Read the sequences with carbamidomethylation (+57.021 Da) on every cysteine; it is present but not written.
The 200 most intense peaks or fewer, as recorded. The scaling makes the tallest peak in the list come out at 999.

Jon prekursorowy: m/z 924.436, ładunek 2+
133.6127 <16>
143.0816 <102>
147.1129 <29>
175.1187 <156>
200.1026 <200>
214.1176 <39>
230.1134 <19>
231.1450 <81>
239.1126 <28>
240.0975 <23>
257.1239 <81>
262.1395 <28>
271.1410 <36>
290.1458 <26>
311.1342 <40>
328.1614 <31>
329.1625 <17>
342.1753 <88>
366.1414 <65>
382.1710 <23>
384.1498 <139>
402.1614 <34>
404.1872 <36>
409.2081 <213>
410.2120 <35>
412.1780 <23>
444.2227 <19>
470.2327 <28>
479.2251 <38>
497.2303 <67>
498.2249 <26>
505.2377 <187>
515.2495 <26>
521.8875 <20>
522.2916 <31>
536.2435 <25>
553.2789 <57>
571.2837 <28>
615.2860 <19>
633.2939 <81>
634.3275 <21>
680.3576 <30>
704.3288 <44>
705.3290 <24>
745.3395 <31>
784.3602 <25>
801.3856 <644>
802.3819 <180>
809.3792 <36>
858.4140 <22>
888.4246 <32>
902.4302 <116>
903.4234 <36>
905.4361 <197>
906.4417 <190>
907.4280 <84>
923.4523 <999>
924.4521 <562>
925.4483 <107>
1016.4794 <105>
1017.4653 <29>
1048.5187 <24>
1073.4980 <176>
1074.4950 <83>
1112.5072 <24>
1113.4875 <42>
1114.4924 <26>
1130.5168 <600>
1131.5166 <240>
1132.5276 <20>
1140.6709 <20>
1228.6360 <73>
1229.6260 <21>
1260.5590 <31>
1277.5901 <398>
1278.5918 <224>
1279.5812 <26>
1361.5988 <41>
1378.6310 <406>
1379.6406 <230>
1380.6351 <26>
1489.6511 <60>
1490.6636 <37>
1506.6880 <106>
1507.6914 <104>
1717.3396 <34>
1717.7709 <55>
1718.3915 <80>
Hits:
1) AAAQQTFGGNTPAQTNDR [0.99]
PTMs: none
Elemental formula: C75H118N26O29
Monoisotopic mass: 1846.8558 Da
Matched intensity: 59%
Bonds covered: 16 of 17
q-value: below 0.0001
Protein: Calcium channel flower (fwe, Q95T12)
Protein's organism: Drosophila melanogaster
Observed mass: 1846.857 Da
Fragment annotation: 143.0816 b2 | 175.1187 y1 | 200.1026 internal AQ | 214.1176 b3 | 230.1134 internal QT | 257.1239 internal QQ | 271.1410 internal AAQ | 290.1458 y2 | 328.1614 internal AQQ | 342.1753 b4 | 404.1872 y3 | 470.2327 b5 | 505.2377 y4 | 553.2789 b6-H2O | 571.2837 b6 | 615.2860 y5-H2O | 633.2939 y5 | 704.3288 y6 | 705.3290 y6 isotope | 745.3395 y14-NH3 2+ | 784.3602 y7-NH3 | 801.3856 y7 | 802.3819 y7 isotope | 902.4302 y8 | 1016.4794 y9 | 1073.4980 y10 | 1074.4950 y10 isotope | 1112.5072 y11-H2O | 1113.4875 y11-NH3 | 1114.4924 y11-NH3 isotope | 1130.5168 y11 | 1131.5166 y11 isotope | 1132.5276 y11 2nd isotope | 1260.5590 y12-NH3 | 1277.5901 y12 | 1278.5918 y12 isotope | 1361.5988 y13-NH3 | 1378.6310 y13 | 1379.6406 y13 isotope | 1380.6351 y13 2nd isotope | 1489.6511 y14-NH3 | 1490.6636 y14-NH3 isotope | 1506.6880 y14 | 1507.6914 y14 isotope

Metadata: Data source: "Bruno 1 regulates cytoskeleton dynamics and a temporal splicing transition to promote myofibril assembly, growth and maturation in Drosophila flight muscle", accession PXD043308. Species sampled: Drosophila melanogaster. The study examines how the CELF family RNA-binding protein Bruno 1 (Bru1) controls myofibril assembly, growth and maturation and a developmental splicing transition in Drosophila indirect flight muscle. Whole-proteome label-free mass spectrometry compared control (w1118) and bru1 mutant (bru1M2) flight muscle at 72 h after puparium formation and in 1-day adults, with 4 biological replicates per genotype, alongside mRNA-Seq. Digested with trypsin. Instrument = Q Exactive HF; fragmentation = HCD.